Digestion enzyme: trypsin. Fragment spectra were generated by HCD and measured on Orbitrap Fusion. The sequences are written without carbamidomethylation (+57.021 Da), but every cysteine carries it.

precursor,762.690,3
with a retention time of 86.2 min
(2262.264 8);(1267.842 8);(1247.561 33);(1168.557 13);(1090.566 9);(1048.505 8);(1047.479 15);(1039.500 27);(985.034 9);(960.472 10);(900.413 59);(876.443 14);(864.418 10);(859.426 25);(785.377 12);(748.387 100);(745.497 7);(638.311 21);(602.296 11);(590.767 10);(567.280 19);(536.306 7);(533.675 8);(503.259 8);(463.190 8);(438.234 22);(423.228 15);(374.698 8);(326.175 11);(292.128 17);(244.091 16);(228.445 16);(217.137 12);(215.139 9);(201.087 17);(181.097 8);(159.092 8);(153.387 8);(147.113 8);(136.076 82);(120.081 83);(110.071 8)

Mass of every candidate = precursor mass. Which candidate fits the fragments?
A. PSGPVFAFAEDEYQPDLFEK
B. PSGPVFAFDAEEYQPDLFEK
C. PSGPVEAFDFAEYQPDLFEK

Chosen: C (PSGPVEAFDFAEYQPDLFEK). The b and y ion matches total 11 for A, 11 for B and 16 for C.

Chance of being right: 0.99
Annotated peaks: 120.08 = immonium F, 136.08 = immonium Y, 147.11 = y1+, 201.09 = internal EA, 292.13 = internal YQ, 326.18 = y5++, 374.70 = y6++, 423.23 = y3+, 438.23 = b5+, 536.31 = y4+, 567.28 = b6+, 638.31 = b7+, 748.39 = y6+, 785.38 = b8+, 859.43 = y7-NH3+, 876.44 = y7+, 900.41 = b9+, 1039.50 = y8+, 1047.48 = b10+, 1168.56 = y9+, 1247.56 = b12+